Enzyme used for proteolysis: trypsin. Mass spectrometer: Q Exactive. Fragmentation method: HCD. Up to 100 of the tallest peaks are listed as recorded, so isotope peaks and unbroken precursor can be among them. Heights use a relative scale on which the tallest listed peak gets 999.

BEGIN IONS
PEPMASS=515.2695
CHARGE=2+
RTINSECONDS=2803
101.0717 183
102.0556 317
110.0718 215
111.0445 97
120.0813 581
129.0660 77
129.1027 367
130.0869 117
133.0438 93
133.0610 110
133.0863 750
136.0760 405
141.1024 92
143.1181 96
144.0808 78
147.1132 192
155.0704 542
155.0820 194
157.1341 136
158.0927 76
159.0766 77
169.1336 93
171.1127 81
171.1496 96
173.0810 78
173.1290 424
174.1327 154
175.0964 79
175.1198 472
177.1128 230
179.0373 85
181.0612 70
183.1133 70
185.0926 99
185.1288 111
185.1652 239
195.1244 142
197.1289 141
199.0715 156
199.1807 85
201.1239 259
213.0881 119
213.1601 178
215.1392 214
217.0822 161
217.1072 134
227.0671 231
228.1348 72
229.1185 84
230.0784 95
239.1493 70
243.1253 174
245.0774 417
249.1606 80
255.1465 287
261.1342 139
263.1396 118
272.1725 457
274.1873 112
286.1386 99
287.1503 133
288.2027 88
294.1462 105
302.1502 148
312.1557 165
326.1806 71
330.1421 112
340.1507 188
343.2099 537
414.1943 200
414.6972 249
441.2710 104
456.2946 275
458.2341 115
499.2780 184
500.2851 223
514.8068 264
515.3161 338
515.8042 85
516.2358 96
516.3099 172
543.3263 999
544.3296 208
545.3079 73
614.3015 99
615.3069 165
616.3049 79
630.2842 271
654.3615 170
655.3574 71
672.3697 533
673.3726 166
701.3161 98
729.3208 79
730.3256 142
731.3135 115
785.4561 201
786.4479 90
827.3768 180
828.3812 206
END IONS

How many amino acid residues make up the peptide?
It has 9 residues.

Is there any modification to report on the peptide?
No modifications to list.

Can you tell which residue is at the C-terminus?
R = arginine.

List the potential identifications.
* EDLESLAPR | 0.99

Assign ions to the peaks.
y_1	175.1198
y_2	272.1725
y_3	343.2099
y_4	456.2946
y_5	543.3263
y_6	672.3697
y_7	785.4561
b_2	245.0774
y_1-NH3	158.0927
y_2-NH3	255.1465
y_3-NH3	326.1806
y_6-H2O	654.3615
b_2-H2O	227.0671
b_3-H2O	340.1507
a_1	102.0556
a_2	217.0822
y_5+i	544.3296
y_6+i	673.3726

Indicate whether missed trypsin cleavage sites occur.
None.

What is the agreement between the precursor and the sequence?
The calculated m/z comes out at 515.2642, for an error of +10.3 ppm.

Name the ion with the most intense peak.
m/z 543.3263 is y_5: the last 5 residues (SLAPR), charge 1+.

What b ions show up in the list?
b2.